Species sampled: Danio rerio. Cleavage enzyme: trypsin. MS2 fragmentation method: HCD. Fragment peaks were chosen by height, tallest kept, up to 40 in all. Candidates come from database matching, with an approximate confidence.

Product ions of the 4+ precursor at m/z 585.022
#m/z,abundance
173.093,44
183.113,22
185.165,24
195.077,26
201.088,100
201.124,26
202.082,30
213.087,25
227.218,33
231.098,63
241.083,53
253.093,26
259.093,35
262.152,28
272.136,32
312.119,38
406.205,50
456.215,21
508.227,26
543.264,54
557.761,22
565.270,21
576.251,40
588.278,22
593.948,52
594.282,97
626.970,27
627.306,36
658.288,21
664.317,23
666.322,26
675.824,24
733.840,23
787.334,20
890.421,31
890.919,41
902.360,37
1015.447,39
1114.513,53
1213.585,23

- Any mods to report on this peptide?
  No, there is none to report.

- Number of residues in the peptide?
  21 residues in total.

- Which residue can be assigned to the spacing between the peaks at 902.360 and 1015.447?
  The spacing comes out at 113.087. That corresponds to leucine or isoleucine (L/I), residue mass 113.084.

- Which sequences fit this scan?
  - EEAEVSNLDHVVLDEDHSGSR 0.99

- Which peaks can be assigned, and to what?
  EA-CO internal (173.09) | EA internal (201.09) | SN internal (202.08) | a2 (231.10) | b2-H2O (241.08) | DH internal (253.09) | b2 (259.09) | y2 (262.15) | y5 2+ (272.14) | b3-H2O (312.12) | y4 (406.21) | y9 2+ (508.23) | y5 (543.26) | y10 2+ (557.76) | y16 3+ (593.95) | y16 3+ isotope (594.28) | y17 3+ (626.97) | y17 3+ isotope (627.31) | y6 (658.29) | y12 2+ (675.82) | y7 (787.33) | y16 2+ (890.42) | y16 2+ isotope (890.92) | y8 (902.36) | y9 (1015.45) | y10 (1114.51) | y11 (1213.59)